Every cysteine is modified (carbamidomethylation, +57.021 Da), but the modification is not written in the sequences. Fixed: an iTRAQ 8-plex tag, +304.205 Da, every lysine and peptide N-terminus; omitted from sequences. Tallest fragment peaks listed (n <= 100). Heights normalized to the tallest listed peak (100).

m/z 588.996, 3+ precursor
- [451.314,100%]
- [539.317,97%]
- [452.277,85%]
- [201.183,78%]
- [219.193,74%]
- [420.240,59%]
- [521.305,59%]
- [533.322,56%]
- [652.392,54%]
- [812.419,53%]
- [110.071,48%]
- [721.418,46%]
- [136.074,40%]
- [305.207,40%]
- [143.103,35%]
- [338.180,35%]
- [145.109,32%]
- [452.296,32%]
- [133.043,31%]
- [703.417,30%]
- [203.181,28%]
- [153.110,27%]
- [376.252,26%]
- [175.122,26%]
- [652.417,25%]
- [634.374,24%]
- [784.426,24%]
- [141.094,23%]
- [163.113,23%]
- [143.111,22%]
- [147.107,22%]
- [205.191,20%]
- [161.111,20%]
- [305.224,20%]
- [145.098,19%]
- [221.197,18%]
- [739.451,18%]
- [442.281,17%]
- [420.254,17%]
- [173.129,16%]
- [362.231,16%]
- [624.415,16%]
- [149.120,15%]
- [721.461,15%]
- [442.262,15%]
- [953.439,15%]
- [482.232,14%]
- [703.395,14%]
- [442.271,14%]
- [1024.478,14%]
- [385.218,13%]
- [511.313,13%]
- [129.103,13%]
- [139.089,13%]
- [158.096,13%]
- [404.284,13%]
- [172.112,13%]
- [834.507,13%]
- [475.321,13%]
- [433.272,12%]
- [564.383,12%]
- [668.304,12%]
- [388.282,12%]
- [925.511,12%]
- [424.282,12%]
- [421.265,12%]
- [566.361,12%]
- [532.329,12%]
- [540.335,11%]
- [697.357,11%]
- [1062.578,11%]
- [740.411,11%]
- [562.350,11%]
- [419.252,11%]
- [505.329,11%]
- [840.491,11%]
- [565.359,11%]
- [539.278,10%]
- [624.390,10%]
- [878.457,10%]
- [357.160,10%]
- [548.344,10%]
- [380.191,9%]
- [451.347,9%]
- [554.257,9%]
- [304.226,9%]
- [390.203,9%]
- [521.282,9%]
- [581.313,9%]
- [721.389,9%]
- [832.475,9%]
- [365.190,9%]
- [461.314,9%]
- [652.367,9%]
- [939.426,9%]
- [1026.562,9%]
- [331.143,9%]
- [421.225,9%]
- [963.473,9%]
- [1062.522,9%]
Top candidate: FSLCLTSSNK
Assignment confidence: 0.99
Not ruled out: none
Elemental formula: C63[13C]14H129N19[15N]2O23S
Intensity explained: 30%
Bond coverage: 8 of 9
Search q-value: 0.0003
Neutral mass: 1763.966 Da
Stretches of unproven order: none
Fragment matches: y1 at 451.314, y2 at 565.359, b1 at 452.277, b2 at 539.317, b3 at 652.392, b4 at 812.419, b5 at 925.511, b6 at 1026.562, y2-NH3 at 548.344, y3-H2O at 634.374, y4-H2O at 721.418, b2-H2O at 521.305, a1 at 424.282, a2 at 511.313, a3 at 624.390, a4 at 784.426, imm(C(cam)) at 133.043

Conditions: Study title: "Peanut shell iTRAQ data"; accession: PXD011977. Sampled organism(s): Arachis hypogaea. Conditions of this sample: run type: fraction series; material: shell; extract: high-pH reversed-phase peptide fraction; itraq channels: mixed treatment conditions. The proteins underwent trypsin digestion. The mass spectrometer was TripleTOF 5600.